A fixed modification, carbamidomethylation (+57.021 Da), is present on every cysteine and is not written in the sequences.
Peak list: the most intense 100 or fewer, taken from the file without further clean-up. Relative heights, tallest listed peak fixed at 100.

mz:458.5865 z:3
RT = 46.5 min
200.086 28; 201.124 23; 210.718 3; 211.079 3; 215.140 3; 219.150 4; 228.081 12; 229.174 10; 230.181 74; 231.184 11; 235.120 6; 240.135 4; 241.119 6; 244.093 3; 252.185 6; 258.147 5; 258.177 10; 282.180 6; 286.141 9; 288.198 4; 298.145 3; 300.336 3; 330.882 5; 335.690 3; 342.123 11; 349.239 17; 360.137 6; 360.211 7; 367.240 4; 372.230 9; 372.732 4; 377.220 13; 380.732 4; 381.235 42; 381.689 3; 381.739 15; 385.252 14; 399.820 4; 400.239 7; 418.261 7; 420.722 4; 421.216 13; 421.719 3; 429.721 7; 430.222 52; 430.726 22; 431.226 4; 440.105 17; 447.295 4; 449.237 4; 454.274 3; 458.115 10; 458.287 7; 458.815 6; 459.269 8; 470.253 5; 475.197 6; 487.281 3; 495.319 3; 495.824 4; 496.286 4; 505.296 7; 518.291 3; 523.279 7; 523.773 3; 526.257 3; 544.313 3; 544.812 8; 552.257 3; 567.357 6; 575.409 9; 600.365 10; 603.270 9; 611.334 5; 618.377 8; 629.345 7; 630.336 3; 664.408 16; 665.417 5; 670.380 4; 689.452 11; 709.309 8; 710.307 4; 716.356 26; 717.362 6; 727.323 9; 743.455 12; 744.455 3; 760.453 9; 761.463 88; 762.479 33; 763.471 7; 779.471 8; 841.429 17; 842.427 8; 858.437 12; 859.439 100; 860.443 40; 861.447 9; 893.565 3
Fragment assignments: 230.181 [internal PK[+4.0251]], 231.184 [internal PK[+4.0251] isotope], 235.120 [internal PH], 258.147 [a3], 286.141 [b3], 288.198 [y2], 367.240 [y3-H2O], 381.235 [y7-H3PO4²⁺], 381.739 [y7-H3PO4²⁺ isotope], 385.252 [y3], 421.216 [y7-H2O²⁺], 421.719 [y7-H2O²⁺ isotope], 430.222 [y7²⁺], 430.726 [y7²⁺ isotope], 431.226 [y7²⁺ 2nd isotope], 447.295 [y8-H3PO4²⁺], 454.274 [y4-H3PO4], 475.197 [internal PPLS[+79.9663]], 487.281 [y8-H2O²⁺], 495.824 [y9-H3PO4²⁺], 496.286 [y8²⁺], 544.812 [y9²⁺], 552.257 [y4], 567.357 [y5-H3PO4], 664.408 [y6-H3PO4], 665.417 [y6-H3PO4 isotope], 709.309 [internal PPLS[+79.9663]PH], 710.307 [internal PPLS[+79.9663]PH isotope], 761.463 [y7-H3PO4], 841.429 [y7-H2O], 842.427 [y7-H2O isotope], 859.439 [y7], 860.443 [y7 isotope], 861.447 [y7 2nd isotope]
Best hit: DAVPK[+4.0251]PPLS[+79.9663]PHK[+4.0251]
Reliability: 99%
Molecular formula: C59H89[2H]8N16O19P
Precursor error: +1.5 ppm
Explained intensity: 54%
Source protein: BEN domain-containing protein 5 (BEND5, Q7L4P6)
Residues: 353-364
Neutral mass: 1372.738 Da

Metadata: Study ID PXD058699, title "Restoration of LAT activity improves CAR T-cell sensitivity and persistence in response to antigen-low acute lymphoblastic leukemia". The sample was prepared from Homo sapiens. Recorded for this sample: strain: Jurkat (CD22BBz CAR clone) co-incubated with NALM6; material: cells; time: 15 min co-incubation; extract: phosphopeptides (TiO2 and Fe-NTA enrichment); fraction: high pH fraction 11. Peptides were produced with trypsin as the protease. Spectra were acquired by HCD fragmentation; the instrument was Q Exactive HF-X.